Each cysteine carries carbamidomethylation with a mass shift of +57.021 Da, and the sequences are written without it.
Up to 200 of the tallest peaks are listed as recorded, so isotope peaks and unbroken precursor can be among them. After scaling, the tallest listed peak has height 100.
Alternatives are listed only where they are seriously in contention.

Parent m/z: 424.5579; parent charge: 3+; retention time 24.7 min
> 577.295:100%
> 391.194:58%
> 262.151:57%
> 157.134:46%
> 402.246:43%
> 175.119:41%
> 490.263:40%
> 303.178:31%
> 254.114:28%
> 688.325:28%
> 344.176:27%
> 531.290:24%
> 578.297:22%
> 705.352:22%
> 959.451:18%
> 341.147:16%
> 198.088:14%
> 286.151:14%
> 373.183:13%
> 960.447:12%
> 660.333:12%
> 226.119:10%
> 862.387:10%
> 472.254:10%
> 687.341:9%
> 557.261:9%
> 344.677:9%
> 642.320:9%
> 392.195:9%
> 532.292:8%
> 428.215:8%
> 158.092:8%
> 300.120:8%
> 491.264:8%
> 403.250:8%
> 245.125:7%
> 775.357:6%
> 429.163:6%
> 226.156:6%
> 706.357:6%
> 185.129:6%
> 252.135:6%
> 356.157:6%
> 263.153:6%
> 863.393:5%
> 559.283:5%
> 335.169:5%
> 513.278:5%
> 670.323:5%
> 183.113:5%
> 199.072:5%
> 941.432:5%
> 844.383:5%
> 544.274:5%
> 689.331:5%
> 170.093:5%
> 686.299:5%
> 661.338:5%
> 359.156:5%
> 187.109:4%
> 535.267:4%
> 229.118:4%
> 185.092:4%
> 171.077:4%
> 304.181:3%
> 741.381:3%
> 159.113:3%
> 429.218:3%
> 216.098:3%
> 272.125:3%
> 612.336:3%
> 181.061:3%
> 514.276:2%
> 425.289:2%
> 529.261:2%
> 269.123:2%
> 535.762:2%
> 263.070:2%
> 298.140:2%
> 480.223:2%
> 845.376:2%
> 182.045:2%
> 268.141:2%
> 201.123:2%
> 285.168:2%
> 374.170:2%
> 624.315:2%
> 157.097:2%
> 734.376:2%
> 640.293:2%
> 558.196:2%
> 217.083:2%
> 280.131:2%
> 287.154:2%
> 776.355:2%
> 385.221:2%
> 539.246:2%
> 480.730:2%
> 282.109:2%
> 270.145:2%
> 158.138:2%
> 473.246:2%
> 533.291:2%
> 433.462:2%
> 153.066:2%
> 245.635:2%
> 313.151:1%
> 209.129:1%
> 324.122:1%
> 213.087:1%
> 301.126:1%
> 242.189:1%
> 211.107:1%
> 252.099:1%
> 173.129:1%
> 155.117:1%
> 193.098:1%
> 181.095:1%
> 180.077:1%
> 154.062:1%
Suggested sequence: AIKPSDEEVQR
How sure: 0.99
Elemental formula: C53H90N16O20 | Calculated mass: 1270.6517 Da | Explained intensity: 36% | Cleavages seen: 9 of 10 | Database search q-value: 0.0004 | Observed mass: 1270.652 Da | Order not shown by the fragments: A1-I2
Peak assignments: y1 at 175.12, y2 at 303.18, y3 at 402.25, y4 at 531.29, y5 at 660.33, y6 at 775.36, y7 at 862.39, y8 at 959.45, y8++ at 480.22, y9++ at 544.27, b2 at 185.13, b6 at 612.34, b7 at 741.38, y1-NH3 at 158.09, y2-H2O at 285.17, y2-NH3 at 286.15, y3-NH3 at 385.22, y4-H2O at 513.28, y5-H2O at 642.32, y7-H2O at 844.38, y8-H2O at 941.43, y9-H2O++ at 535.27, a2 at 157.13, int. PSD-H2O at 282.11, int. PSD at 300.12, int. KPSD at 428.22, int. PSDE at 429.16, a2 M+1 at 158.14, y2-NH3 M+1 at 287.15, int. PSD M+1 at 301.13, y2 M+1 at 304.18, y3 M+1 at 403.25, int. KPSD M+1 at 429.22, y4 M+1 at 532.29, y4 M+2 at 533.29, y5 M+1 at 661.34, y6 M+1 at 776.36, y7 M+1 at 863.39, y8 M+1 at 960.45

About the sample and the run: Peptides were produced with trypsin as the protease. Instrument = Q Exactive.